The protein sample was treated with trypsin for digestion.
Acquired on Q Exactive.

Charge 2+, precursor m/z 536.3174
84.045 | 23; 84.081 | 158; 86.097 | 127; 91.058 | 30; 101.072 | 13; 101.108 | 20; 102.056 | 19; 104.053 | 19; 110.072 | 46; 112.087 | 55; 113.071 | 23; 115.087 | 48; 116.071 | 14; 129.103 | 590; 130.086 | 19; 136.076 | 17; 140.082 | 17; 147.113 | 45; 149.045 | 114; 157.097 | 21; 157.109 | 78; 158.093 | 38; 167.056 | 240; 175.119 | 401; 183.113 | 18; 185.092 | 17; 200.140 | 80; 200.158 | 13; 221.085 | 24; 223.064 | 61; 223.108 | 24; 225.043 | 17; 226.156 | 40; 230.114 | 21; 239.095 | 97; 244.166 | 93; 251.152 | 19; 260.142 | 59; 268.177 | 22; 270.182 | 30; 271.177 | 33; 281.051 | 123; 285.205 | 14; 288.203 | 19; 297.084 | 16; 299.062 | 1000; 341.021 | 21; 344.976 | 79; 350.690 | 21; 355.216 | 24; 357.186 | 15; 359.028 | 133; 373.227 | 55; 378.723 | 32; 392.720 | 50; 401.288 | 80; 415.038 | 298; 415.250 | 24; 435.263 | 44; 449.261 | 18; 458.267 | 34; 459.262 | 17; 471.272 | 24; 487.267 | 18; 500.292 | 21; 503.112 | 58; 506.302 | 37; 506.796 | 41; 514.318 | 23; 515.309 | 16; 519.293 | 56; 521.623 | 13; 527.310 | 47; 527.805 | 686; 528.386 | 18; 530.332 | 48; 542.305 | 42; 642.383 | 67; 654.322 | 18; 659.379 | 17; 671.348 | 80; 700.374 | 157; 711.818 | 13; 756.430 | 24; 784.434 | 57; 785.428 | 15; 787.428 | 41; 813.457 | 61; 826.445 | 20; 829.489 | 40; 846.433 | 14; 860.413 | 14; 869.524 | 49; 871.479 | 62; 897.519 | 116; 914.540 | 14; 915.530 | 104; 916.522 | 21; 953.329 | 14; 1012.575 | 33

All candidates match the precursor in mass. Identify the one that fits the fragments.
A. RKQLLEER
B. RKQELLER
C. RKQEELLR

C (RKQEELLR).

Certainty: 99%
Peak labels: 84.05 = E-H2O immonium, 84.08 = K-NH3 immonium, 86.10 = L/I immonium, 101.07 = Q immonium, 101.11 = K immonium, 102.06 = E immonium, 112.09 = R-NH3 immonium, 157.11 = y1-H2O, 158.09 = y1-NH3, 175.12 = y1, 268.18 = b2-NH3, 271.18 = y2-NH3, 285.21 = b2, 288.20 = y2, 392.72 = b6++, 401.29 = y3, 449.26 = b7++, 458.27 = y7++, 527.31 = precursor-H2O++, 527.81 = precursor-NH3++, 530.33 = y4, 542.31 = b4, 654.32 = b5-NH3, 659.38 = y5, 671.35 = b5, 784.43 = b6, 787.43 = y6, 869.52 = a7, 897.52 = b7, 915.53 = y7